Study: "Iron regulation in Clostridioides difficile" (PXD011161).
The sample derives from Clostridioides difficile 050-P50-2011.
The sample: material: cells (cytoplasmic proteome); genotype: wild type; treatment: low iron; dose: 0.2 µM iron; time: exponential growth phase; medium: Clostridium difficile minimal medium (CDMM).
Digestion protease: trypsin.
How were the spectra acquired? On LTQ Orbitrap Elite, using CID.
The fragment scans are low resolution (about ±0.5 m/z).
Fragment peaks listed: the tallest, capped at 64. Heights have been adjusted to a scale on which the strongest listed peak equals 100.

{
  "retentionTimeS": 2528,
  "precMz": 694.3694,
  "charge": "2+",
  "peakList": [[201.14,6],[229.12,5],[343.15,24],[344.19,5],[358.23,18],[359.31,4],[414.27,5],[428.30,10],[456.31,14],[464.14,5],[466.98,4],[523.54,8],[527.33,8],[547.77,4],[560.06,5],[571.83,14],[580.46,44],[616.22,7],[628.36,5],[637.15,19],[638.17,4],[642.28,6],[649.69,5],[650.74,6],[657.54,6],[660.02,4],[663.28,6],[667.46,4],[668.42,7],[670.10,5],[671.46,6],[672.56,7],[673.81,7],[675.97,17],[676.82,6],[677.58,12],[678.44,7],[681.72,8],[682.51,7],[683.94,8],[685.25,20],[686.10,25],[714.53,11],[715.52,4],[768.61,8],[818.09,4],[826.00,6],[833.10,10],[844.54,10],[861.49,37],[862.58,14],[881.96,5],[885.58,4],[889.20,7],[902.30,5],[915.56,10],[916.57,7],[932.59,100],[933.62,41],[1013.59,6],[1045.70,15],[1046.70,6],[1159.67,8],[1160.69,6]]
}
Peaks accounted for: 932.59 [y8]; 580.46 [y10++]; 933.62 [y8 isotope]; 861.49 [y7]; 343.15 [b3]; 685.25 [prec-H2O++]; 637.15 [y11++]; 358.23 [y3]; 1045.70 [y9]; 862.58 [y7 isotope]; 456.31 [b4]; 714.53 [y6]; 844.54 [y7-NH3]; 915.56 [y8-NH3]; 428.30 [a4]; 527.33 [b5]; 1159.67 [y10]; 523.54 [y9++]; 916.57 [y8-NH3 isotope]; 1046.70 [y9 isotope]; 1013.59 [b9-NH3]; 201.14 [a2]; 1160.69 [y10 isotope]; 229.12 [b2]; 359.31 [y3 isotope]; 466.98 [y8++]; 715.52 [y6 isotope]
Possible identities:
  DINIAFNNKPNK - 99%
Modifications: none | Molecular formula: C61H98N18O19 | Intensity explained: 64% | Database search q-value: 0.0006 | Order taken from the database: N7-K9, P10-K12